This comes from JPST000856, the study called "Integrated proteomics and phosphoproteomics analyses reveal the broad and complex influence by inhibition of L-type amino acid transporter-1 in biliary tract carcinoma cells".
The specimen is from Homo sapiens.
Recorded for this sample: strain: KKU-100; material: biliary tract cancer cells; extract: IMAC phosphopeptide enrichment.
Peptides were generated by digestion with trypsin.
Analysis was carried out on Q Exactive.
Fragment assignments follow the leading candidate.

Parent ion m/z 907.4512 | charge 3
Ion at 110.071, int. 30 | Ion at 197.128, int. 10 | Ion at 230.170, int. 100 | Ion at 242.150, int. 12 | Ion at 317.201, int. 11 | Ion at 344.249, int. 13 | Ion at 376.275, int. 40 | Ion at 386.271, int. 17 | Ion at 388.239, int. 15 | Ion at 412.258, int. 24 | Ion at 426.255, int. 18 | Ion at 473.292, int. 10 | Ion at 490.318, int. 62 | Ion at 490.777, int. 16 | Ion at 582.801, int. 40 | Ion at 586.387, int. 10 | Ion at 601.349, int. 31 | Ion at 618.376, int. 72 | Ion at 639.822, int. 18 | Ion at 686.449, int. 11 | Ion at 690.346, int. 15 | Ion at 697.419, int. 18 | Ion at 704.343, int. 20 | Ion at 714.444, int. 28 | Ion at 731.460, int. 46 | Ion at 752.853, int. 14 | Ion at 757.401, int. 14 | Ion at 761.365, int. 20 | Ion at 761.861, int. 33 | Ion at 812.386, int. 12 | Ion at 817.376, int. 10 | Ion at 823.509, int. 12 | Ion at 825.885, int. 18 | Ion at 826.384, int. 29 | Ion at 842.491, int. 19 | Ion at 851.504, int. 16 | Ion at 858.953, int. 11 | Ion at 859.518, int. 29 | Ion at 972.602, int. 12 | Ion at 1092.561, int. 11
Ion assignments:
- 376.28: y1 +K[+229.1629]
- 490.32: y2 +N
- 618.38: y3 +Q
- 731.46: y4 +I
- 859.52: y5 +Q
- 972.60: y6 +I
- 386.27: b1 +[+229.1629]-R
- 586.39: b3 +VT
- 714.44: b4 +Q
- 851.50: b5 +H
- 426.26: b5++
- 490.78: b6++ +E
- 473.29: y2-NH3
- 601.35: y3-NH3
- 842.49: y5-NH3
- 697.42: b4-NH3
- 582.80: b8-H3PO4++
- 639.82: b9-H3PO4++
- 704.34: b10-H3PO4++
- 761.37: b11-H3PO4++
- 825.89: b12-H3PO4++
- 686.45: a4
- 823.51: a5
- 242.15: int IQ
- 110.07: imm(H)
- 230.17: intact tag
- 761.86: b11-H3PO4++ isotope
- 826.38: b12-H3PO4++ isotope
Possible peptides: {"[+229.1629]-RVTQHES[+79.9663]DNENEIQIQNK[+229.1629]": "99%"}
Mods: a TMT 6/10/11-plex tag on the N-terminus, phosphorylation on S7 and a TMT 6/10/11-plex tag on K18
Chemical formula: C104[13C]8H185N32[15N]2O42P
Calculated monoisotopic mass: 2719.3332 Da
Error: -0.5 ppm
Explained intensity: 83%
Cleavages seen: 11 of 17
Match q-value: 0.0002
Protein: Zinc finger MYM-type protein 4 (ZMYM4, Q5VZL5)
Location: 116-133
Precursor neutral mass: 2719.332 Da
Residues whose order the peaks leave open: V2-T3, S7-E12